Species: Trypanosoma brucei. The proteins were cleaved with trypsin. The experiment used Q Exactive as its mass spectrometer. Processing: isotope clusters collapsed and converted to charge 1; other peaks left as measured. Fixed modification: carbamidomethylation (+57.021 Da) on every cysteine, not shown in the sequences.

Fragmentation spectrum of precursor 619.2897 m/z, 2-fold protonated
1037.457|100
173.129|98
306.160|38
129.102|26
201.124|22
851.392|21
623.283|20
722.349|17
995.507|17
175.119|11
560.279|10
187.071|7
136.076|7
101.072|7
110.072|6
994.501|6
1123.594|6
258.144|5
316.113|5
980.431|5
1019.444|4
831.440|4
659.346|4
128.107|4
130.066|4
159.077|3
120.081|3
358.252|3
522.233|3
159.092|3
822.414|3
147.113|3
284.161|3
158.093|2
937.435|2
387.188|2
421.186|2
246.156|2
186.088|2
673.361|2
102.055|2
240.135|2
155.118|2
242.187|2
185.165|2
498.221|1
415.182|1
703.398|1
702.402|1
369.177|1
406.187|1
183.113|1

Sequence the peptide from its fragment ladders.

The 2+ precursor at m/z 619.2897 corresponds to a neutral mass of 1236.565 Da.

From the C-terminus, the y series, with water plus one proton (19.018) as its origin:
y1 175.119: +156.101 = R
y2 306.160: +131.041 = M
y3 421.186: +115.026 = D
y4 522.233: +101.047 = T
y5 623.283: +101.050 = T
y6 722.349: +99.066 = V
y7 851.392: +129.043 = E
y8 980.431: +129.039 = E
y9 1037.457: +57.026 = G
Remaining mass between the last y ion and MH+: 200.12 = a gap consistent with L/I + S, or T + V

The b-ion series, read from the N-terminus, with a start of 1.007 (one proton):
b2 201.124: +200.117 = a gap consistent with L/I + S, or T + V
b3 258.144: +57.020 = G
b4 387.188: +129.044 = E

Combined: <gap 200.117>GEEVTTDMR. These steps give only the mass of each gap.

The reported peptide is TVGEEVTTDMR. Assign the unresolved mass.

200.117 = TV (calculated 200.116)
Its calculated mass is 1236.566 Da, and the precursor gives 1236.565.

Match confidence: high, 99%
Fragment annotation: [(102.055, "imm. E"), (158.093, "y1-NH3"), (159.077, "int(GE-CO)"), (173.129, "a2"), (175.119, "y1"), (183.113, "b2-H2O"), (187.071, "int(GE)"), (201.124, "b2"), (240.135, "b3-H2O"), (258.144, "b3"), (306.160, "y2"), (316.113, "int(GEE)"), (369.177, "b4-H2O"), (387.188, "b4"), (415.182, "int(VGEE)"), (421.186, "y3"), (498.221, "b5-H2O"), (522.233, "y4"), (623.283, "y5"), (722.349, "y6"), (851.392, "y7"), (980.431, "y8"), (1019.444, "y9-H2O"), (1037.457, "y9")]